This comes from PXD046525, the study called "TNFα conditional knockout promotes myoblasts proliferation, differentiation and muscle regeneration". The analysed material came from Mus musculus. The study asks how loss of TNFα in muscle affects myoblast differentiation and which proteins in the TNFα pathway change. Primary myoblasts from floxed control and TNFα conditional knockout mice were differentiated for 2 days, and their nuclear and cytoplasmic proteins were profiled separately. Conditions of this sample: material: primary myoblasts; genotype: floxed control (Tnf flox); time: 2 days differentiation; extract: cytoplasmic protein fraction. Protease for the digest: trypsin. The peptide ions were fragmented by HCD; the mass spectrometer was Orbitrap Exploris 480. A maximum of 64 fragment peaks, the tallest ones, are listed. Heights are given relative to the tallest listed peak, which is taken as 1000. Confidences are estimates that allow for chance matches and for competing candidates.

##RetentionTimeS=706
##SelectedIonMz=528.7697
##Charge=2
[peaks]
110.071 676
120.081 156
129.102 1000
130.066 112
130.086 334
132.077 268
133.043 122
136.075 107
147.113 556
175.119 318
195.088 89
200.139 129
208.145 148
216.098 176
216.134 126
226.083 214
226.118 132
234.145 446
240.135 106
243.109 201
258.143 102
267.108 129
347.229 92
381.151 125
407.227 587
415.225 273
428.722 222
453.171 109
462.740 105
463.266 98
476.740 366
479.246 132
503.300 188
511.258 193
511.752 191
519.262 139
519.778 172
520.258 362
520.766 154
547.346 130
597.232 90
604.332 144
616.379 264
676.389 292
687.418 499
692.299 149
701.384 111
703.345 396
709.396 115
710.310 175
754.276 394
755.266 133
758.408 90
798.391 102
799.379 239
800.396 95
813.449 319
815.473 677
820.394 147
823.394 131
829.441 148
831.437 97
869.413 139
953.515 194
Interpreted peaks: 147.113 y_1+ +K | 234.145 y_2+ +S | 347.229 y_3+ +L | 547.346 y_5+ +SL | 676.389 y_6+ +E | 813.449 y_7+ +H | 407.227 y_7++ | 381.151 b_3+ +NEH | 597.232 b_5+ +ES | 710.310 b_6+ +L | 823.394 b_7+ +L | 129.102 y_1-H2O+ | 130.086 y_1-NH3+ | 216.134 y_2-H2O+ | 462.740 y_8-H2O++ | 226.083 b_2-H2O+ | 692.299 b_6-H2O+ | 216.098 a_2+ | 520.258 precursor-NH3++ | 110.071 Imm-H
Suggested sequence: NEHESLLSK
Assignment confidence: 99%
Modifications: none
Molecular formula: C44H73N13O17
Calculated monoisotopic mass: 1055.5247 Da
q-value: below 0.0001
Neutral mass: 1055.525 Da
Order not shown by the fragments: N1-E2